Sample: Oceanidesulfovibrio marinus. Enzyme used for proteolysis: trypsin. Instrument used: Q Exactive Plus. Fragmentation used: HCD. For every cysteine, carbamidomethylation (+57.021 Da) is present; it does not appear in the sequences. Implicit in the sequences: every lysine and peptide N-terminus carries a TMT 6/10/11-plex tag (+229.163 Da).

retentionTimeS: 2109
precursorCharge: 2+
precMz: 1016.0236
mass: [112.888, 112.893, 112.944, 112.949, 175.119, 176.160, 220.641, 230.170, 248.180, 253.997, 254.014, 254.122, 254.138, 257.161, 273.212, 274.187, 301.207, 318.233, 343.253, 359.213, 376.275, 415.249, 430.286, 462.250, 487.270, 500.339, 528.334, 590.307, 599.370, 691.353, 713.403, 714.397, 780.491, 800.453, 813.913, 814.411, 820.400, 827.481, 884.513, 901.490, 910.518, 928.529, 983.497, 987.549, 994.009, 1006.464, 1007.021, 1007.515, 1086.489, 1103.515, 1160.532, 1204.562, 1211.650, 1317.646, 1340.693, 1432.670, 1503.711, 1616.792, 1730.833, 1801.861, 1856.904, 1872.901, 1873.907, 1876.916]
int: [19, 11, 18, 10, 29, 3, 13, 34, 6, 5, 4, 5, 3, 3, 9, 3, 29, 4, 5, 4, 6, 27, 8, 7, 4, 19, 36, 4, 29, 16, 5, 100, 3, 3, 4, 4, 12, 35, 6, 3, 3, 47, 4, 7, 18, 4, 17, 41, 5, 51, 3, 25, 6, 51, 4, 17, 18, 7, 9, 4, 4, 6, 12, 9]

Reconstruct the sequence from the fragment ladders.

Charge 2+ and m/z 1016.0236 put the neutral mass of the precursor at 2030.033 Da.

y series (read from the C-terminus; start 19.018, water plus a proton):
y1 175.119: +156.101 = R
y2 274.187: +99.068 = V
y4 462.250: +188.063 = tentatively G + M, or S + T, order unknown
y5 590.307: +128.057 = Q
y6 691.353: +101.046 = T
y7 820.400: +129.047 = E
y? 1006.464: +186.064 = tentatively W, or A + D, or E + G, order unknown
y? 1103.515: +97.051 = P
y? 1204.562: +101.047 = T
y? 1317.646: +113.084 = L/I
y? 1432.670: +115.024 = D
y? 1503.711: +71.041 = A
y? 1616.792: +113.081 = L/I
y? 1730.833: +114.041 = N
Last y ion to whole peptide (MH+): 300.21 = A with the terminal +229.16

For the b series, read from the N-terminus and start from a proton (1.007):
b1 301.207: +300.200 = A with the terminal +229.16
b2 415.249: +114.042 = N
b3 528.334: +113.085 = L/I
b4 599.370: +71.036 = A
b5 714.397: +115.027 = D
b6 827.481: +113.084 = L/I
b7 928.529: +101.048 = T
b? 1211.650: +283.121 = tentatively P + W, order unknown
b? 1340.693: +129.043 = E

These steps get as far as ANLADLTP[gap 186.064]ETQ[gap 188.063]VR, leaving the gaps open. L = Leu or Ile.

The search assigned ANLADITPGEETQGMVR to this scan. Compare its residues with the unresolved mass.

GE accounts for the 186.064 gap (calc. 186.064).
GM accounts for the 188.063 gap (calc. 188.062).
The peptide's calculated mass is 2030.031 Da.

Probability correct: 0.99
Annotated peaks: 175.119 is y1, 230.170 is tag ion, 257.161 is y2-NH3, 273.212 is a1, 274.187 is y2, 301.207 is b1, 415.249 is b2, 462.250 is y4, 500.339 is a3, 528.334 is b3, 590.307 is y5, 599.370 is b4, 691.353 is y6, 714.397 is b5, 820.400 is y7, 827.481 is b6, 910.518 is b7-H2O, 928.529 is b7, 1006.464 is y9, 1007.021 is p-H2O^2, 1007.515 is p-NH3^2, 1086.489 is y10-NH3, 1103.515 is y10, 1204.562 is y11, 1211.650 is b10, 1317.646 is y12, 1340.693 is b11, 1432.670 is y13, 1503.711 is y14, 1616.792 is y15, 1730.833 is y16